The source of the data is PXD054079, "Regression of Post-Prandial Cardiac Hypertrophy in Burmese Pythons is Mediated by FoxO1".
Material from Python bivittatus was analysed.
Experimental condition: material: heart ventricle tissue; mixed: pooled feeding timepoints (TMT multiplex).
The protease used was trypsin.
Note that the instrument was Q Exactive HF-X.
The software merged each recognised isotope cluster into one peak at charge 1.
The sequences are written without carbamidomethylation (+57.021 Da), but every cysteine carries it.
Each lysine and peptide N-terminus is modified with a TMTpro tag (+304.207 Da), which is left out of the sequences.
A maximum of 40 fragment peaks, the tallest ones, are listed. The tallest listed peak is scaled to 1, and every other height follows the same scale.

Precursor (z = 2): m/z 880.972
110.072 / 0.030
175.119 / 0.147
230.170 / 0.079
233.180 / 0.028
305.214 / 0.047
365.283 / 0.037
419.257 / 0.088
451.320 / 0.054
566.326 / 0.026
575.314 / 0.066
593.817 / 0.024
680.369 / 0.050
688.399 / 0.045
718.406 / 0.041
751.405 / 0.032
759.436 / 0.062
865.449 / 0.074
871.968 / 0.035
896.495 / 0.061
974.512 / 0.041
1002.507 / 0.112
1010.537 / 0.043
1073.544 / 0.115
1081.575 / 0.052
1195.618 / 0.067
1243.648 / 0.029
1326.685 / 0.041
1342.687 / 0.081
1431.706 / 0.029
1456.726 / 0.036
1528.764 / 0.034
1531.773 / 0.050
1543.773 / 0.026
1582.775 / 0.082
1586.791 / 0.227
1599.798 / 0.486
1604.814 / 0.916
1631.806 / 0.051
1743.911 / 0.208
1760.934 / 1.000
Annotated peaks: 110.072: H immonium, 175.119: y1, 305.214: cleaved tag, 419.257: b1, 566.326: b2, 575.314: y5, 593.817: b8^2+, 680.369: b3, 688.399: y6, 751.405: b4, 759.436: y7, 865.449: b5, 871.968: p-H2O^2+, 896.495: y8, 974.512: a6, 1002.507: b6, 1010.537: y9, 1073.544: b7, 1081.575: y10, 1195.618: y11, 1243.648: b9, 1326.685: b10-H2O, 1342.687: y12, 1760.934: p
Ranked matches: {"NFNANHALGTLER": "99%"}
Modified residues: only the fixed ones
Formula: C70[13C]7H122N22[15N]2O23
Calculated mass: 1759.9290 Da
Matched intensity: 50%
Bond coverage: 10 of 12
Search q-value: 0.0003
Order not fixed by the main ion series: T10-E12